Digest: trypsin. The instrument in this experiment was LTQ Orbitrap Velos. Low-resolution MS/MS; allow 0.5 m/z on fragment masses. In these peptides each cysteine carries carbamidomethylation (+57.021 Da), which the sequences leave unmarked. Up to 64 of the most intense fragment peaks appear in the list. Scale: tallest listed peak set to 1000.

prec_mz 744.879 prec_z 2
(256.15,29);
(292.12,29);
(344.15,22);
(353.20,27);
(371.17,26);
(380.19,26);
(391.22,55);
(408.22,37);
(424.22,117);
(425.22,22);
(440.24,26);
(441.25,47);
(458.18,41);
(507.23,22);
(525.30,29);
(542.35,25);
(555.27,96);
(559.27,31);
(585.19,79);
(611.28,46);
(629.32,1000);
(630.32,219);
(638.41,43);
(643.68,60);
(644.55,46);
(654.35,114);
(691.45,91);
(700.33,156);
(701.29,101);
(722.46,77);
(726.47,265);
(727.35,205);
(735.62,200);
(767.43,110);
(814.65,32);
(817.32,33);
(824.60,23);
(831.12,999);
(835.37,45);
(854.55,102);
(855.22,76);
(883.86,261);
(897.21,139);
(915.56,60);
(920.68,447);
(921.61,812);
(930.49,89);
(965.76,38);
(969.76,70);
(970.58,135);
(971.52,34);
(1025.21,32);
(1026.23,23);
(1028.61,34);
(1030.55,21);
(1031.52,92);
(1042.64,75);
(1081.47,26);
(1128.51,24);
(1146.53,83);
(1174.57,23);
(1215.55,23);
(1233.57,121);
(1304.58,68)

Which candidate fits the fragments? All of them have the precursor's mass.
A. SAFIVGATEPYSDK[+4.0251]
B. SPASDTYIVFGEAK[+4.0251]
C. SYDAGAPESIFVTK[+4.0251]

B, SPASDTYIVFGEAK[+4.0251].

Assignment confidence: 99%
Peak annotations: y4 = 408.22, y5 = 555.27, y6 = 654.35, y7 = 767.43, y8 = 930.49, y9 = 1031.52, y10 = 1146.53, y11 = 1233.57, y12 = 1304.58, b3 = 256.15, b5 = 458.18, b6 = 559.27, b8 = 835.37, b10 = 1081.47, y4-NH3 = 391.22, y10-H2O = 1128.51, y11-H2O = 1215.55, b5-H2O = 440.24, b8-H2O = 817.32, precursor-H2O²⁺ = 735.62